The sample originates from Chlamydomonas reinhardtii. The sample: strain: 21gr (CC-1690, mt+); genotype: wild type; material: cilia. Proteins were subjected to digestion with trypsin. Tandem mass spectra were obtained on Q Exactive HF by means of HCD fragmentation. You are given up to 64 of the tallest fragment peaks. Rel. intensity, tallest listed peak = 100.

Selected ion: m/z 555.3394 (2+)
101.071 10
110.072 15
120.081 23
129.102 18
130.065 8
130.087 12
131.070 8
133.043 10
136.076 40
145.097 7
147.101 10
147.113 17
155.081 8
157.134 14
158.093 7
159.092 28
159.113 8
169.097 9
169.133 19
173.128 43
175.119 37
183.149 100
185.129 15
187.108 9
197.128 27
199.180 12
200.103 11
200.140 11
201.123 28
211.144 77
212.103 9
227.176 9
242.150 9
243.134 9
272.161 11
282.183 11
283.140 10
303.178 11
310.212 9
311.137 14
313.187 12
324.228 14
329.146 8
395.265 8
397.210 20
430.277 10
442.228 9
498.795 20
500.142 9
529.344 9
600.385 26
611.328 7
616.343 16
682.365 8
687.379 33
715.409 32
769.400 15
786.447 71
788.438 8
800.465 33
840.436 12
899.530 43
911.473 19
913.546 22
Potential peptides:
#1 LPLADAVAAIR (confidence 99%)
Theoretical neutral mass: 1108.6604 Da | Error: +3.4 ppm | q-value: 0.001 | Measured neutral mass: 1108.664 Da | Residues whose order the peaks leave open: A8-I10
Interpreted peaks:
y1	175.119
y4	430.277
y5	529.344
y6	600.385
y7	715.409
y8	786.447
y9	899.530
y10++	498.795
b2	211.144
b3	324.228
b4	395.265
y1-NH3	158.093
a2	183.149
internal AVA	242.150
internal PLA	282.183
internal AVAA	313.187
internal PLAD	397.210